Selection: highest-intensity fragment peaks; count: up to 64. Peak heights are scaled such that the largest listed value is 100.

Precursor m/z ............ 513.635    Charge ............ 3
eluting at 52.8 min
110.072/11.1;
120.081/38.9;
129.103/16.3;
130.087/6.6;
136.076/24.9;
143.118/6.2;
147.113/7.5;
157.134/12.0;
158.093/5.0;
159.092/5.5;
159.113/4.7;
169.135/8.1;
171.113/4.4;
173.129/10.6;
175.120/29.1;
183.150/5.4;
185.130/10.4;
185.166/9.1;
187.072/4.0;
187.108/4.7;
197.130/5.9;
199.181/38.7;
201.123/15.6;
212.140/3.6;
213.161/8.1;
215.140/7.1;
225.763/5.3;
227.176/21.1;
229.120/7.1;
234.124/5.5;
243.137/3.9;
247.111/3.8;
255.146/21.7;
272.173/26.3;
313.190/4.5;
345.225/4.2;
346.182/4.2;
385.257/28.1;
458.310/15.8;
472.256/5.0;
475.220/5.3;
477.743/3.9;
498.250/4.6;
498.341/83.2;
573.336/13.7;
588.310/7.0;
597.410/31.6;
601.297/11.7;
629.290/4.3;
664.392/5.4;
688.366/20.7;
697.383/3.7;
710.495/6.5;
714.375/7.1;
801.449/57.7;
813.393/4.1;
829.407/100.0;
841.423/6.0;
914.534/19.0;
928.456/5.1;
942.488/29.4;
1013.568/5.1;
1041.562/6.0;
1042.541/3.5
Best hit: TVRDELDLVLLPR (confident, 99%)
Modifications: none
Chemical formula: C68H119N19O21
Neutral mass: 1537.883 Da
Peak assignments: 175.12 -> y_1; 272.17 -> y_2; 385.26 -> y_3; 498.34 -> y_4; 597.41 -> y_5; 710.50 -> y_6; 201.12 -> b_2; 472.26 -> b_4; 601.30 -> b_5; 714.38 -> b_6; 829.41 -> b_7; 942.49 -> b_8; 1041.56 -> b_9; 158.09 -> y_1-NH3; 255.15 -> y_2-NH3; 173.13 -> a_2; 1013.57 -> a_9; 185.17 -> internal-LV-CO; 199.18 -> internal-LL-CO; 213.16 -> internal-LV; 215.14 -> internal-EL-CO; 227.18 -> internal-LL; 229.12 -> internal-LD; 243.14 -> internal-EL

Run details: Digested with trypsin. These are HCD spectra.